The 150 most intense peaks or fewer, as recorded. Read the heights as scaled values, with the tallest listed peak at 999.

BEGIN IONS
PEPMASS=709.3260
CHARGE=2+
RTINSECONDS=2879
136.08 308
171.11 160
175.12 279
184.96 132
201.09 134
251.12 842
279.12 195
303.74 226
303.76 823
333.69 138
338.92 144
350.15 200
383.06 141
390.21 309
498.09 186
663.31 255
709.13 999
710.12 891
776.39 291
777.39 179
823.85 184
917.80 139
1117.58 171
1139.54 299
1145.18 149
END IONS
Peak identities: 175.12: y1 +R; 390.21: y3 +SQ; 663.31: y6 +ASD; 776.39: y7 +L; 1139.54: y10 +AEY; 279.12: b2 +MF; 350.15: b3 +A; 251.12: a2; 201.09: internal AE; 136.08: imm Y; 777.39: y7 iso1
Match: MFAEYLASDSQR
Confidence in the match: 99%
Error: +2.2 ppm | Explained intensity: 42% | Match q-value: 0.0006 | Order taken from the database: M1-F2, E4-Y5, A7-D9, S10-Q11

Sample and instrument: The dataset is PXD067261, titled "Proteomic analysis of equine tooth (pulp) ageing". The sample under study is from Equus caballus. Label-free proteomics of horse cheek tooth dental pulp to characterise protein changes with ageing and dental disease. Teeth came from mature adult, old healthy and diseased (apical infection) horses, with old healthy teeth as age-matched controls for disease. The sample: material: dental pulp of cheek tooth; extract: guanidine hydrochloride extract. Proteins were cut into peptides with trypsin. Which instrument? Q Exactive HF.